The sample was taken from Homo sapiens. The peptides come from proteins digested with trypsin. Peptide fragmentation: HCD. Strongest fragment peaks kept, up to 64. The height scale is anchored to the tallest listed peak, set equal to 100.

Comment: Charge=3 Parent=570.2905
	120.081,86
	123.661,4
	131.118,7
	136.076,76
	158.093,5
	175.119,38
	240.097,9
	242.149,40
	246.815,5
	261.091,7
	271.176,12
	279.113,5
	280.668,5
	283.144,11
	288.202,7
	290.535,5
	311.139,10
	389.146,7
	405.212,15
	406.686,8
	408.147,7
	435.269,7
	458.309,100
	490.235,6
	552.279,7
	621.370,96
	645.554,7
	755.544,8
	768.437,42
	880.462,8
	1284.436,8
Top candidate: LQYFMEQFYGIIR with an M+1 precursor
Chance of being right: 90%
Alternatives: none
Modifications: none; Molecular formula: C82H118N18O20S; Theoretical neutral mass: 1706.8490 Da; Matched intensity: 86%; Bonds covered: 8 of 12; Stretches of unproven order: L1-Q2, M5-Q7, G10-I11
Explained peaks: y1 at 175.12; y2 at 288.20; y4 at 458.31; y5 at 621.37; y6 at 768.44; b2 at 242.15; b3 at 405.21; b4 at 552.28; y1-NH3 at 158.09; y2-NH3 at 271.18; int ME at 261.09; int FM at 279.11; int YF-CO at 283.14; int YF at 311.14; int MEQ at 389.15; immonium F at 120.08; immonium Y at 136.08